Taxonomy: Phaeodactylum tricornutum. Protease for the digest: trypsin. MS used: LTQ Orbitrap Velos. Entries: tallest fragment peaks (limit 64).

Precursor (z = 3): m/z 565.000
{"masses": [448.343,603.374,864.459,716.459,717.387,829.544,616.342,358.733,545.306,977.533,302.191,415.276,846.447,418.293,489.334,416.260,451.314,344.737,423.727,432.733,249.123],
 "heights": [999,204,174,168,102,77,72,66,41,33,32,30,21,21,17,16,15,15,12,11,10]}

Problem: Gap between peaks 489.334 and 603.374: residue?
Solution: That is a gap of 114.040, so it matches asparagine (N) (residue mass 114.043).

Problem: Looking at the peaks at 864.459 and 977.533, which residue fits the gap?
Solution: The residue matching the gap of 113.074 is leucine or isoleucine (L/I), residue mass 113.084.

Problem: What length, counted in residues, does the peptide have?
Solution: Length: 12 residues.

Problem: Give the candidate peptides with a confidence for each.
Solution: (+304.21)-LANILFTAELQR (99%)

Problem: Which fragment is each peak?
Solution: 603.374 [b3], 864.459 [y7], 716.459 [b4], 717.387 [y6], 829.544 [b5], 616.342 [y5], 545.306 [y4], 977.533 [y8], 846.447 [y7-H2O], 418.293 [b1], 489.334 [b2], 416.260 [y3], 423.727 [y7-H2O++], 432.733 [y7++], 249.123 [FT internal]

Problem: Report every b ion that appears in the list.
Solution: b1, b2, b3, b4 and b5.